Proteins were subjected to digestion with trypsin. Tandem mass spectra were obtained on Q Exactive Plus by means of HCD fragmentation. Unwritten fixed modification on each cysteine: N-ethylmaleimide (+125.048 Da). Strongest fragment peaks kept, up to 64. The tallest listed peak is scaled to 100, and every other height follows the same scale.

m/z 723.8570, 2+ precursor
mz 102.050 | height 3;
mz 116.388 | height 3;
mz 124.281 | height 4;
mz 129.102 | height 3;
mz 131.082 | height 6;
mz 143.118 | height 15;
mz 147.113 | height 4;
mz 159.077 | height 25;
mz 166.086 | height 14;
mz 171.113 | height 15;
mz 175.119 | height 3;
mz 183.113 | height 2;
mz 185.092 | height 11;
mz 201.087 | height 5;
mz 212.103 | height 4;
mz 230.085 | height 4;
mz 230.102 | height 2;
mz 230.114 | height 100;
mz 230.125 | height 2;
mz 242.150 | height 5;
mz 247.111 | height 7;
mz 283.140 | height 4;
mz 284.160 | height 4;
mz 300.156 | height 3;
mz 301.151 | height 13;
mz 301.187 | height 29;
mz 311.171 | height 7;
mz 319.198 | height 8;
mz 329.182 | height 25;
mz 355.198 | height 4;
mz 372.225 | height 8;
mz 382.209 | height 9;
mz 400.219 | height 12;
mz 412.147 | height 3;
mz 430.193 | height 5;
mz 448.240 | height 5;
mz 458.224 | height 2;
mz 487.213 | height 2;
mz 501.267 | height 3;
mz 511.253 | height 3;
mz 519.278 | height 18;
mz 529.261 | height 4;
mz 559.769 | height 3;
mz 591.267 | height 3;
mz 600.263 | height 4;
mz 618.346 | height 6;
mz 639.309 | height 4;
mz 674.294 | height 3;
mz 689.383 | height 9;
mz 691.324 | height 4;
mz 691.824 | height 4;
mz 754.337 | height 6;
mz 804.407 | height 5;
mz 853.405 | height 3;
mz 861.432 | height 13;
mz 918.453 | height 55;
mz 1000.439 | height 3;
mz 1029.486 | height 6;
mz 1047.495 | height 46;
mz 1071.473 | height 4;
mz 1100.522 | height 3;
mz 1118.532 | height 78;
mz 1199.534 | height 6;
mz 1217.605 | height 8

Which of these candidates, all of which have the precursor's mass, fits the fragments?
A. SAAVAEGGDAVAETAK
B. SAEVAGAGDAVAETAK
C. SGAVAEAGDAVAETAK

A = SAAVAEGGDAVAETAK.

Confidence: secure
Fragment ions: y1-H2O = 129.10, a2 = 131.08, int. AV-CO = 143.12, y1 = 147.11, b2 = 159.08, int. AV = 171.11, int. AE = 201.09, b3-H2O = 212.10, b3 = 230.11, int. AAV = 242.15, int. VAE = 300.16, y3-H2O = 301.19, b4-H2O = 311.17, y3 = 319.20, b4 = 329.18, a5 = 372.23, b5-H2O = 382.21, b5 = 400.22, y4 = 448.24, y5-H2O = 501.27, b6-H2O = 511.25, y5 = 519.28, b6 = 529.26, y12^2 = 559.77, y6 = 618.35, y7 = 689.38, y8 = 804.41, y9 = 861.43, y10 = 918.45, y11-H2O = 1029.49, y11 = 1047.50, y12-H2O = 1100.52, y12 = 1118.53, y13 = 1217.61
Probable second peptide in the scan: VM[+15.9949]QAM[+15.9949]VDYTAER [z=2] - y1 = 175.12, b2 = 247.11, y5 = 639.31, y6 = 754.34, y7 = 853.41, y8 = 1000.44, y9 = 1071.47, y10 = 1199.53